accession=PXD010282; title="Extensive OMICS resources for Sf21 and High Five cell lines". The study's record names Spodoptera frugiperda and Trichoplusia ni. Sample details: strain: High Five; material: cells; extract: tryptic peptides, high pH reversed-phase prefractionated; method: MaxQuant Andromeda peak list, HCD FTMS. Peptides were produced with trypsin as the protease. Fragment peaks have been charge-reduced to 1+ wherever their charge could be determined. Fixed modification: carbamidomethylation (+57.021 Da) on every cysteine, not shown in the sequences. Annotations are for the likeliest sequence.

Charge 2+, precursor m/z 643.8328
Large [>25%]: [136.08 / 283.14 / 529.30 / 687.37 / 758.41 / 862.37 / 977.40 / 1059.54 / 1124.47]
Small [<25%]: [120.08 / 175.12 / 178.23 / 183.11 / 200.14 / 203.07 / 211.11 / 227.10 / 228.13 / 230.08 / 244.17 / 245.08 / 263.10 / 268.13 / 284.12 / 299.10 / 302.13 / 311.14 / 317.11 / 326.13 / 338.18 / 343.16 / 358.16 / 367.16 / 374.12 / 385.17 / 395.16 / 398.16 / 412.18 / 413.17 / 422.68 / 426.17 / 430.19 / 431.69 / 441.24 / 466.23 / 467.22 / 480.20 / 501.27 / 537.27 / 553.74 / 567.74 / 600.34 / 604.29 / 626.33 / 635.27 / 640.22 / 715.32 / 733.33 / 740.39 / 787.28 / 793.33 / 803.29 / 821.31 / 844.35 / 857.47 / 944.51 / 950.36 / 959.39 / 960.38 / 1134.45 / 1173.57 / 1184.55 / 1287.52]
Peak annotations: 758.41 y8+; 1059.54 y11+; 529.30 y5+; 687.37 y7+; 857.47 y9+; 944.51 y10+; 244.17 y2+; 228.13 b2+; 600.34 y6+; 343.16 b3+; 1173.57 y12+; 412.18 b4-H2O+; 299.10 internal NDS-H2O; 413.17 b4-NH3+; 211.11 b2-NH3+; 430.19 b4+; 317.11 internal NDS; 326.13 b3-NH3+; 200.14 a2+; 302.13 internal DSV; 740.39 y8-H2O+
Candidate: LNDSVASAPSTPK (prob. 0.99)
Mods: none
Formula: C54H91N15O21
Theoretical neutral mass: 1285.6514 Da
Error: -0.3 ppm
Bond coverage: 9 of 12
From protein: Chromatin assembly factor 1 subunit A-like (LOC113503548, A0A7E5WM03)
Protein positions: 271-283
Taxon: Trichoplusia ni
Stretches of unproven order: P9-T11, P12-K13